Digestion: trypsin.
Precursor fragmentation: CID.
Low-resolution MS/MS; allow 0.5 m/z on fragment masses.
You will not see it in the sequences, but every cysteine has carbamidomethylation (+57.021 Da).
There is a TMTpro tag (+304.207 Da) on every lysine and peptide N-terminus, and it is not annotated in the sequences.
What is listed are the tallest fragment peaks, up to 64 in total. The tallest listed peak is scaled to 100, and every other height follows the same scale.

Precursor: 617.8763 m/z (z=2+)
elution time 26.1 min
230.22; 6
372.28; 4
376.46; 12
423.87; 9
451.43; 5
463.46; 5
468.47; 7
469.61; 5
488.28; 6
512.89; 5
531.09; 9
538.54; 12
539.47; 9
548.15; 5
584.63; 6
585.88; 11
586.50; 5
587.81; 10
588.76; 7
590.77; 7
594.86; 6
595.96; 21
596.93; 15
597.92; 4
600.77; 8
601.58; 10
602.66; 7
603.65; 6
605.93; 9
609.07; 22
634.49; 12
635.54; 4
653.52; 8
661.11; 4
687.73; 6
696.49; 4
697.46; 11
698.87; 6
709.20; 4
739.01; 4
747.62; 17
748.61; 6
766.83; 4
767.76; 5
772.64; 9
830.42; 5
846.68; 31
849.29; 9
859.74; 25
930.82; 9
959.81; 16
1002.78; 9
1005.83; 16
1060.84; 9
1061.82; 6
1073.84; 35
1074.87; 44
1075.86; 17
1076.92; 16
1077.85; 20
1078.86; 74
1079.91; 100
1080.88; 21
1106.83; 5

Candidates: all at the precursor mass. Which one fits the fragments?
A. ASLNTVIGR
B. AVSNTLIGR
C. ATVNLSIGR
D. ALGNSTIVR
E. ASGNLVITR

E fits best.

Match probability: 99%
Fragment annotation:
y5+ 601.58
y7+ 772.64
y8+ 859.74
b1+ 376.46
b2+ 463.46
b4+ 634.49
b5+ 747.62
b6+ 846.68
b7+ 959.81
b8+ 1060.84
y5-NH3+ 584.63
p-H2O++ 609.07
b4+ isotope 635.54
b5+ isotope 748.61
b8+ isotope 1061.82